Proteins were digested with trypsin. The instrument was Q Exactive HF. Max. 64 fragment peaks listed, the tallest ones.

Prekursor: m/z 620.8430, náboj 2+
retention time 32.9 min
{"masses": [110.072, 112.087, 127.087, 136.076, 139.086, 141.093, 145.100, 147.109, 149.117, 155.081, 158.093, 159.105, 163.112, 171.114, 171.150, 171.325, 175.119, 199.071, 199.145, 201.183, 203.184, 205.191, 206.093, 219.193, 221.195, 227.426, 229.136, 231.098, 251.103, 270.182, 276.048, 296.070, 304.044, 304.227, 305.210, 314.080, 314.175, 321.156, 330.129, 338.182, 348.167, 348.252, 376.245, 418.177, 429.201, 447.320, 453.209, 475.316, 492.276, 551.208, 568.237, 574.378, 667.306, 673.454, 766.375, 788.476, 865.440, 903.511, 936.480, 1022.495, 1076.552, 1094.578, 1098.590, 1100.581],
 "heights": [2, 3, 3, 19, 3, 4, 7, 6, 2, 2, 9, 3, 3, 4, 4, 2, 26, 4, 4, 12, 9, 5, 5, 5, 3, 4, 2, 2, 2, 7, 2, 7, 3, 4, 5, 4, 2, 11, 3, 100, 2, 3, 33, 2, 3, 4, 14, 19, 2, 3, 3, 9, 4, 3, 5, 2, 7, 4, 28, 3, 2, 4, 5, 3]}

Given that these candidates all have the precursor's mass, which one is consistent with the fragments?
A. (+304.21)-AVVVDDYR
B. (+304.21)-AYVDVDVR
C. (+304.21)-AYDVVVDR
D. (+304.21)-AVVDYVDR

A

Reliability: 0.99
Fragment assignments: 338.182 is y2, 376.245 is b1, 175.119 is y1, 136.076 is immonium Y, 475.316 is b2, 453.209 is y3, 321.156 is y2-NH3, 158.093 is y1-NH3, 574.378 is b3, 865.440 is y7, 766.375 is y6, 305.210 is tag ion, 903.511 is b6, 199.145 is int. VV, 447.320 is a2, 667.306 is y5, 171.150 is int. VV-CO, 348.252 is a1, 112.087 is immonium R-NH3, 551.208 is y4-NH3, 568.237 is y4, 429.201 is int. VVDD, 330.129 is int. VDD, 673.454 is b4, 788.476 is b5